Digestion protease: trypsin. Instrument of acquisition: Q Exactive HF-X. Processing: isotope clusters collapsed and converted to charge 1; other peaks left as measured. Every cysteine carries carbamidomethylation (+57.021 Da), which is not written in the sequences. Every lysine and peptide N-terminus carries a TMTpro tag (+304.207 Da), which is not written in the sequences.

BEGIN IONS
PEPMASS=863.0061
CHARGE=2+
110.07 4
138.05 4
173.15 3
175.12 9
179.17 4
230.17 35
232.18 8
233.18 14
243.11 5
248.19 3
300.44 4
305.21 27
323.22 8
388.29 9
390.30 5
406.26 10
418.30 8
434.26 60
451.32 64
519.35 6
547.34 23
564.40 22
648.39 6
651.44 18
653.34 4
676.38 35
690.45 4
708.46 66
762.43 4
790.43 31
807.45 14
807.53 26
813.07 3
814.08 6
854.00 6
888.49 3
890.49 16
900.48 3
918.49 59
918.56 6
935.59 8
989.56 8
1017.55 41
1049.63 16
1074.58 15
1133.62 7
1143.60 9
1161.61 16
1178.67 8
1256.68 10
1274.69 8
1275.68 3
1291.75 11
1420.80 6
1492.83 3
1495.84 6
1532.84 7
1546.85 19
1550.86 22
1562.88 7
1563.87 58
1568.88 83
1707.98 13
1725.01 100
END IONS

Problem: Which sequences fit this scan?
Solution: ELENQVGSLK, 99%

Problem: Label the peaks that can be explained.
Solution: 243.11 -> NQ internal, 305.21 -> cleaved tag, 406.26 -> a1, 434.26 -> b1, 451.32 -> y1, 519.35 -> a2, 547.34 -> b2, 564.40 -> y2, 648.39 -> a3, 651.44 -> y3, 676.38 -> b3, 690.45 -> y4-H2O, 708.46 -> y4, 762.43 -> a4, 790.43 -> b4, 807.53 -> y5, 854.00 -> precursor-H2O^2, 890.49 -> a5, 900.48 -> b5-H2O, 918.49 -> b5, 918.56 -> y6-NH3, 935.59 -> y6, 989.56 -> a6, 1017.55 -> b6, 1049.63 -> y7, 1074.58 -> b7, 1133.62 -> a8, 1143.60 -> b8-H2O, 1161.61 -> b8, 1178.67 -> y8, 1256.68 -> b9-H2O, 1274.69 -> b9, 1291.75 -> y9, 1725.01 -> precursor

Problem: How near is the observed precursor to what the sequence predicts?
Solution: The mass error is +0.6 ppm, as the calculated m/z is 863.0055.